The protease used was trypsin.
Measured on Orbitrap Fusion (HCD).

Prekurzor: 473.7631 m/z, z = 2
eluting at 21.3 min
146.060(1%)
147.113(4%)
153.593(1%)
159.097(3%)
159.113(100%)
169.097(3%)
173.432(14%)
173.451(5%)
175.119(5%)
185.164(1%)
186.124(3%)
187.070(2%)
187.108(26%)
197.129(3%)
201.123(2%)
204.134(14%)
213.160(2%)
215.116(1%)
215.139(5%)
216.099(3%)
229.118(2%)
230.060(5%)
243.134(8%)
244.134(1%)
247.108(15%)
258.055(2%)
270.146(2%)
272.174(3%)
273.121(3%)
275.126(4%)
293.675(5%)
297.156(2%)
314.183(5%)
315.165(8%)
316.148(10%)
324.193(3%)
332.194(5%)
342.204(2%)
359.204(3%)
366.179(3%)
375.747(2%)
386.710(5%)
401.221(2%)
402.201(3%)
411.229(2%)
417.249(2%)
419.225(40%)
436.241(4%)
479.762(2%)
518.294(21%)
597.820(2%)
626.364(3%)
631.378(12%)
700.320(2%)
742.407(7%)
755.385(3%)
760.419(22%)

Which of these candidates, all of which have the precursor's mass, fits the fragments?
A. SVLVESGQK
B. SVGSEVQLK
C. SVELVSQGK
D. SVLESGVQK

C. The b and y ion matches total 5 for A, 3 for B, 9 for C and 4 for D.

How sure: 0.99
Peaks accounted for: y1 at 147.113 | a2 at 159.113 | b2-H2O at 169.097 | internal LV-CO at 185.164 | y2-H2O at 186.124 | b2 at 187.108 | internal VE-CO at 201.123 | y2 at 204.134 | internal LV at 213.160 | internal EL-CO at 215.139 | internal SQ at 216.099 | internal VE at 229.118 | internal EL at 243.134 | internal SQG at 273.121 | y3-H2O at 314.183 | y3-NH3 at 315.165 | b3 at 316.148 | internal VEL-H2O at 324.193 | y3 at 332.194 | internal VEL at 342.204 | y4-NH3 at 402.201 | y4 at 419.225 | y5 at 518.294 | y6 at 631.378 | y7-H2O at 742.407 | y7 at 760.419